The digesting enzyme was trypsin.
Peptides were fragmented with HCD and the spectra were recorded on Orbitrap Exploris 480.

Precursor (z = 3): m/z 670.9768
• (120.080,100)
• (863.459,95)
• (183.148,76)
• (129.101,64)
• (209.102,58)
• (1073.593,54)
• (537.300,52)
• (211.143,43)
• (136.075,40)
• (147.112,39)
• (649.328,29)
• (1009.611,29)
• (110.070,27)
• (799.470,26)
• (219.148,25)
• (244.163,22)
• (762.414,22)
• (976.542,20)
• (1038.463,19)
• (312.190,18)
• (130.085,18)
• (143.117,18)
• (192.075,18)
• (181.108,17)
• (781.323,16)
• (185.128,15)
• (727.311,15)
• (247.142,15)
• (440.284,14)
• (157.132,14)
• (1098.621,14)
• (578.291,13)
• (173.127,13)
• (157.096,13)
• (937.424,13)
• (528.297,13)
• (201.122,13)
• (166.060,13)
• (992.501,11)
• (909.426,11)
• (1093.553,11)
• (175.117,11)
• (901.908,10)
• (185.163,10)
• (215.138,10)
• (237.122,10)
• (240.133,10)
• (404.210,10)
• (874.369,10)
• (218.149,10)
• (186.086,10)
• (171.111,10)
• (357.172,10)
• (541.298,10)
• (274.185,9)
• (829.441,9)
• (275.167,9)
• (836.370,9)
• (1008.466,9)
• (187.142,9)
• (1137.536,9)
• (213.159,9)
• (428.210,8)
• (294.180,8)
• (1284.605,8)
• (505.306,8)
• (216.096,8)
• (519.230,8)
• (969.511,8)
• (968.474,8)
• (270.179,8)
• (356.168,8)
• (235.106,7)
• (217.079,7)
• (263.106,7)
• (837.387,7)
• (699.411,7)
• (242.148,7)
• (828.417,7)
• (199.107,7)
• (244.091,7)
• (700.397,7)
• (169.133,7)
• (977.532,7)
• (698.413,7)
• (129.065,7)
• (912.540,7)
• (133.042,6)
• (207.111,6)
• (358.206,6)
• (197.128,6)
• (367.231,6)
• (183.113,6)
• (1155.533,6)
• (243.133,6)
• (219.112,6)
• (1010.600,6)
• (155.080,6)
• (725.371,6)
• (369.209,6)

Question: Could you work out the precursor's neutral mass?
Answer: Using (m/z − 1.00728) × 3, the mass is 2009.909 Da.

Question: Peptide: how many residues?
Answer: The peptide is 18 residues long.

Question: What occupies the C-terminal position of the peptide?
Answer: Residue: lysine (K).

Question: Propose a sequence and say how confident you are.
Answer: AHFDAGQFVEKFDDEGAK [firm]

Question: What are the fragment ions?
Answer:
120.080	Imm-F
129.101	y1-H2O
209.102	b2
147.112	y1
110.070	Imm-H
1038.463	y9
130.085	y1-NH3
181.108	a2
781.323	y7
727.311	b7
201.122	y2-NH3
909.426	y8
901.908	y16^2
404.210	y4
874.369	b8
218.149	y2
275.167	y3
1137.536	y10
1284.605	y11
519.230	y5
356.168	b3
244.091	int DAG
Another precursor seems to contribute: VGLPITLAQM[+15.9949]GVK/2 at m/z 671.89, with b2 157.096, b3 270.179, b4 367.231, y5 578.291, y6 649.328, y7 762.414, y8 863.459, y9 976.542, y10 1073.593